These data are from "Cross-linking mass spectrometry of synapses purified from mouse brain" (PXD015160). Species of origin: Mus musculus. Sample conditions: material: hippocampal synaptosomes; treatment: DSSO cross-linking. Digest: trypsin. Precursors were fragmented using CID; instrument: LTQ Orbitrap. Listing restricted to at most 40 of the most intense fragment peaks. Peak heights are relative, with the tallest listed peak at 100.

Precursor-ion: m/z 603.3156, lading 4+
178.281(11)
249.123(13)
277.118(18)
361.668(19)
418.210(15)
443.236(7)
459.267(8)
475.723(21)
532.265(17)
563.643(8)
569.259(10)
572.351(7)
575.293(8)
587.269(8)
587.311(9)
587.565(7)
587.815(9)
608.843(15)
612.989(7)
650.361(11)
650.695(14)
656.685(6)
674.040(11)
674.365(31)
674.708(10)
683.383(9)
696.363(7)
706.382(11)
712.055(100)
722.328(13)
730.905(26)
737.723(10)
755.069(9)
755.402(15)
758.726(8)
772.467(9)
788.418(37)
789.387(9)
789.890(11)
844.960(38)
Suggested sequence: ARFEAM(ox)LDLMQQLQALGHPPK (fairly confident)
Calculated monoisotopic mass: 2409.2297 Da; Error: +1.5 ppm; Protein's organism: Mus musculus
What each peak is:
int FE-CO 249.123
int FE 277.118
b6^2 361.668
b7^2 418.210
b8^2 475.723
b9^2 532.265
y15^3 563.643
b5 575.293
precursor-CH4SO^4 587.311
precursor-CH4SO^4 M+1 587.565
precursor-CH4SO^4 M+2 587.815
y11^2 608.843
y12^2 674.365
b6 722.328
y13^2 730.905
y14^2 788.418
y15^2 844.960